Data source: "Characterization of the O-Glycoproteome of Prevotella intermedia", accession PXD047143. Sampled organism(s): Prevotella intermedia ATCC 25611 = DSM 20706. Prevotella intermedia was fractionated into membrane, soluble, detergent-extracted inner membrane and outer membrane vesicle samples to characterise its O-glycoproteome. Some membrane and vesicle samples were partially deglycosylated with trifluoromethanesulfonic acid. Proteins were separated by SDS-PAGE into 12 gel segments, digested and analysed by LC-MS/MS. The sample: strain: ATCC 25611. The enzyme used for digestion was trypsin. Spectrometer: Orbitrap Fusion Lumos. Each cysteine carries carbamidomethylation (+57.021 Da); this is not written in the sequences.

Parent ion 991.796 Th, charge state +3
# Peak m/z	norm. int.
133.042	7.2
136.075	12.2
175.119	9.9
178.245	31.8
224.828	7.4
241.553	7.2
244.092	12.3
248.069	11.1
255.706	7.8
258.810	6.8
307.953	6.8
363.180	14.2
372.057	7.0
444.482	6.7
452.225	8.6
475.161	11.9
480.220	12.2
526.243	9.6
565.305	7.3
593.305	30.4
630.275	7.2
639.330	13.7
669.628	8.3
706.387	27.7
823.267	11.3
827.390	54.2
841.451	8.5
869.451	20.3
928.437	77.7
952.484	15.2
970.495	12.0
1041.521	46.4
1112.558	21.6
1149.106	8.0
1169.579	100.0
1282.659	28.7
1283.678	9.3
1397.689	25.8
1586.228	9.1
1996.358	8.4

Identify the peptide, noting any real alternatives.
1) IDNHLLYTSCCAQDLGALTGMLYGMR | 99%

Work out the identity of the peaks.
133.042 immonium C(cam), 136.075 immonium Y, 175.119 y1, 244.092 int QD, 248.069 int SC, 363.180 y3, 452.225 a4, 475.161 int CAQD, 480.220 b4, 526.243 y4, 565.305 a5, 593.305 b5, 639.330 y5, 706.387 b6, 827.390 y7, 841.451 a7, 869.451 b7, 928.437 y8, 952.484 b8-H2O, 970.495 b8, 1041.521 y9, 1112.558 y10, 1169.579 y11, 1282.659 y12, 1397.689 y13

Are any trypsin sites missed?
There are none.

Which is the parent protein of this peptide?
NADH dehydrogenase (Ubiquinone) chain D (CTI18_11010, A0A0T7APS9), residues 266 to 291; it is shared, with other genes numbering 11.

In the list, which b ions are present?
b4, b5, b6, b7 and b8.

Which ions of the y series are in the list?
y1, y3, y4, y5, y7, y8, y9, y10, y11, y12 and y13.